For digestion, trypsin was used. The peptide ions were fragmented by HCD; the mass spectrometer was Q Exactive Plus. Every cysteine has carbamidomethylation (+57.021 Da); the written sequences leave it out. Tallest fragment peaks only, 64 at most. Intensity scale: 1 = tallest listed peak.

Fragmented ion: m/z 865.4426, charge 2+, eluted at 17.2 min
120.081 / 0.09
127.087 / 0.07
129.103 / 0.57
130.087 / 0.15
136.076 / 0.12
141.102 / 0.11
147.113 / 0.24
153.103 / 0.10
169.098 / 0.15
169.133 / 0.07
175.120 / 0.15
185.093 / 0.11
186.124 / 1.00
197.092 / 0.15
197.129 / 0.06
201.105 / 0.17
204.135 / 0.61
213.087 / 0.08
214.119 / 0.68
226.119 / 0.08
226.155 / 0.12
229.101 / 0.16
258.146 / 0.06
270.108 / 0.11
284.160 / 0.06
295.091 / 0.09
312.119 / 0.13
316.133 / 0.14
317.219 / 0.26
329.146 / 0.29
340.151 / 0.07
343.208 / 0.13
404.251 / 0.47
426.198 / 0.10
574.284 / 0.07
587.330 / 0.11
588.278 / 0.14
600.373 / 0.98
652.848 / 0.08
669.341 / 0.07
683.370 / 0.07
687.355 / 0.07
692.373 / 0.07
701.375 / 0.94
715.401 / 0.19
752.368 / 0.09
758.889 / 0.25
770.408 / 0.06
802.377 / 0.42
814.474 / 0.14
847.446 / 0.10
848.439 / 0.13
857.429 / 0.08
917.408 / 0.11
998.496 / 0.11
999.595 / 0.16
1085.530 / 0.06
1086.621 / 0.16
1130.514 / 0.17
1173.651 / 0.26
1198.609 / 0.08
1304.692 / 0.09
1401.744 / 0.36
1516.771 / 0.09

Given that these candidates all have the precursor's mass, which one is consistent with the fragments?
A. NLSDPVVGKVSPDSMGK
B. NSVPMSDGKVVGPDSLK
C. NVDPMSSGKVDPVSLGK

Choice C, NVDPMSSGKVDPVSLGK. Ion types: b and y; matched: 2 for A, 4 for B and 20 for C.

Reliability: 99%
Fragment ions:
y1+: 147.113
y2+: 204.135
y3+: 317.219
y4+: 404.251
y6+: 600.373
y7+: 715.401
y8+: 814.474
y11+: 1086.621
y12+: 1173.651
y12++: 587.330
y13+: 1304.692
y13++: 652.848
y14+: 1401.744
y14++: 701.375
y15+: 1516.771
y15++: 758.889
b2+: 214.119
b3+: 329.146
b4+: 426.198
b11+: 1130.514
y1-H2O+: 129.103
y1-NH3+: 130.087
y14-H2O++: 692.373
b2-NH3+: 197.092
b3-NH3+: 312.119
a2+: 186.124
int PV-CO: 169.133
int DP-CO: 185.093
int PV: 197.129
int PM-CO: 201.105
int DP: 213.087
int PM: 229.101
int SLG: 258.146
int PVS: 284.160
int PMS: 316.133
int PMSSGK: 588.278